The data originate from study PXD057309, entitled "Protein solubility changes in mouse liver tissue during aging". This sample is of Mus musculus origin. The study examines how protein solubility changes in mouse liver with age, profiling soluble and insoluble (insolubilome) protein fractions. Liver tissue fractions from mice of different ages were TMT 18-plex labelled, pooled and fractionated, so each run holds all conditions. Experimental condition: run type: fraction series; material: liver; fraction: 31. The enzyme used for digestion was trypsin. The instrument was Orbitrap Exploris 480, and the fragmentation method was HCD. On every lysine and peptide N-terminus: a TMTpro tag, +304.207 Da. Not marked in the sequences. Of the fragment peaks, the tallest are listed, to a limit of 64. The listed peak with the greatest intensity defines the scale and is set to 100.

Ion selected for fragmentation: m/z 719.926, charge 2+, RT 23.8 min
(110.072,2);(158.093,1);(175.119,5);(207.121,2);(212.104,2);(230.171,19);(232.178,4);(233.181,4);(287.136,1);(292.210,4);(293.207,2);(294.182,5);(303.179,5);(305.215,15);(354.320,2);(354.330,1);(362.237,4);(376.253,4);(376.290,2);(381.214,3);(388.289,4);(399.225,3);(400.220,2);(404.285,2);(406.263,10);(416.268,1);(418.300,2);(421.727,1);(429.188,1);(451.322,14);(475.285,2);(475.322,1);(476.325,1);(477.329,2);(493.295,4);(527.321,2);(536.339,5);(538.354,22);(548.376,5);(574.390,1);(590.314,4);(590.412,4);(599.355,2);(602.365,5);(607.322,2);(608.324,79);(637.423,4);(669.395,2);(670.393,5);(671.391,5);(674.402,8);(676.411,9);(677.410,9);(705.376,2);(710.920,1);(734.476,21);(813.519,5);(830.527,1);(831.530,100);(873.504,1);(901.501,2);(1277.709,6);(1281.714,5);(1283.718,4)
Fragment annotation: 451.322 y1 +K, 538.354 y2 +S, 637.423 y3 +V, 734.476 y4 +P, 831.530 y5 +P, 416.268 y5++, 406.263 b1 +T, 493.295 b2 +S, 608.324 b3 +D, 705.376 b4 +P, 901.501 b6 +PV, 813.519 y5-H2O, 475.285 b2-H2O, 590.314 b3-H2O, 873.504 a6, 710.920 prec-H2O++, 294.182 int. PPV, 381.214 int. PPVS, 305.215 tag ion
Assignment: TSDPPVSK, firm, 99%
Calculated mass: 1437.8324 Da | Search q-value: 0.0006